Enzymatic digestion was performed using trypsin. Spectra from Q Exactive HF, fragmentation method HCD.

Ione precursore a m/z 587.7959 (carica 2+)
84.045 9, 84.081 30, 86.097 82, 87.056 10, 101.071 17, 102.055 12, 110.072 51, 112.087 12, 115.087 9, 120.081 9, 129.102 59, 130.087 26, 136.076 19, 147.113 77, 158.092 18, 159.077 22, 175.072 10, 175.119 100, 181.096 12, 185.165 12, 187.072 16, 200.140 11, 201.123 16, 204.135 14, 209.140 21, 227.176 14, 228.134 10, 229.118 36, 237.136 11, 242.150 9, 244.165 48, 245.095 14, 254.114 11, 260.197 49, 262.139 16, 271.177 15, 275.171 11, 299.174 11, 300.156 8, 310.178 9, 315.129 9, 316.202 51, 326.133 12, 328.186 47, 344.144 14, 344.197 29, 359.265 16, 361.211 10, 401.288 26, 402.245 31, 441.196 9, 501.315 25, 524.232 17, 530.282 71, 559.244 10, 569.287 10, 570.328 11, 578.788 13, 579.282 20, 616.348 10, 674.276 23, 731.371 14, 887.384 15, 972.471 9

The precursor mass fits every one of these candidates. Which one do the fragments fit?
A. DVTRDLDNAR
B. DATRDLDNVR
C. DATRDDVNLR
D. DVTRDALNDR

C (DATRDDVNLR). Matched b and y ions per candidate: 2 for A, 6 for B, 10 for C and 2 for D.

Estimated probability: 99%
Fragment annotation:
86.097: L/I immonium
87.056: N immonium
112.087: R-NH3 immonium
158.092: y1-NH3
159.077: a2
175.119: y1
187.072: b2
271.177: y2-NH3
402.245: y3
501.315: y4
530.282: y9++
559.244: b5
578.788: precursor-H2O++
579.282: precursor-NH3++
616.348: y5
674.276: b6
731.371: y6
887.384: b8